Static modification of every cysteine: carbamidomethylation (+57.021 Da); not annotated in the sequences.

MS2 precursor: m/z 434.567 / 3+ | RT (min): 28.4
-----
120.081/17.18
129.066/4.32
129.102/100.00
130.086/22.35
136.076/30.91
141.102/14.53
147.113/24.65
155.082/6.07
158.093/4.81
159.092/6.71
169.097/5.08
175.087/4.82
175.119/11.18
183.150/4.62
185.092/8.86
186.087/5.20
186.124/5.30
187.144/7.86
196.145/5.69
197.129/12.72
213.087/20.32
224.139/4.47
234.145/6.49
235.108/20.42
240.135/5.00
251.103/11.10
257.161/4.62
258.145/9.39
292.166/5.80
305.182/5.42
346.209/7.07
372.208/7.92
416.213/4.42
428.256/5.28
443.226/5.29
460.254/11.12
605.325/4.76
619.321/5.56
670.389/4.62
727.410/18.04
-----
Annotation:
y1-H2O: 129.102
Imm-Y: 136.076
y1: 147.113
y1-NH3: 130.086
y7: 727.410
a2: 141.102
y4: 460.254
y2-NH3: 258.145
y3: 346.209
y4-NH3: 443.226
y8²⁺: 428.256
b2: 169.097
y2-H2O: 257.161
y6: 670.389
Peptide: APDYKGPINAQK (confidence 0.99)
Molecular formula: C58H92N16O18 | Calculated monoisotopic mass: 1300.6776 Da | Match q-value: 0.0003 | Source protein: Outer membrane lipoprotein BamD-like domain-containing protein (TDE_1498, Q73ML0) | Measured neutral mass: 1300.679 Da | Residues the ladder does not order: A1-P2, D3-Y4, P7-I8, A10-Q11

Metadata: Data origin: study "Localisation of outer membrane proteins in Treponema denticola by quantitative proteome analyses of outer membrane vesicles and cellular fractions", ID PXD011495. Sample organism: Treponema denticola ATCC 35405. Conditions of this sample: strain: ATCC 35405. Protease for the digest: trypsin. The peptide ions were fragmented by HCD; the mass spectrometer was Q Exactive.